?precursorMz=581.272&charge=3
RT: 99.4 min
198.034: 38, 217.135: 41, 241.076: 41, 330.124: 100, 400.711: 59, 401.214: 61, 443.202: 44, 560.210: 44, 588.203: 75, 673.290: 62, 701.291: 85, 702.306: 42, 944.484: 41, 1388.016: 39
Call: YGDDHIPGSPFLIHCA [good, 90%]
Modified residues: none
Formula: C79H112N20O23S
Calculated monoisotopic mass: 1740.7930 Da
Backbone bonds with an ion: 6 of 15
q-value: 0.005
Source protein: Calponin-homology (CH) domain-containing protein (RvY_05566-1, A0A1D1UVH0)
Species: Ramazzottius varieornatus
Peak labels:
198.034: 38 n/a, 217.135: 41 n/a, 241.076: 41 HC internal, 330.124: 100 y3, 400.711: 59 y7^2, 401.214: 61 y7^2 isotope, 443.202: 44 y4, 560.210: 44 a5, 588.203: 75 b5, 673.290: 62 n/a, 701.291: 85 b6, 702.306: 42 n/a, 944.484: 41 y9, 1388.016: 39 n/a

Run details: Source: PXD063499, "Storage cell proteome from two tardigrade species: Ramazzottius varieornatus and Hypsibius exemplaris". Species listed for the study: Ramazzottius varieornatus and Hypsibius exemplaris. Experimental condition: material: storage cells; treatment: starved 48 h. Protease used: trypsin. Mass spectrometer Orbitrap Exploris 480, fragmentation HCD.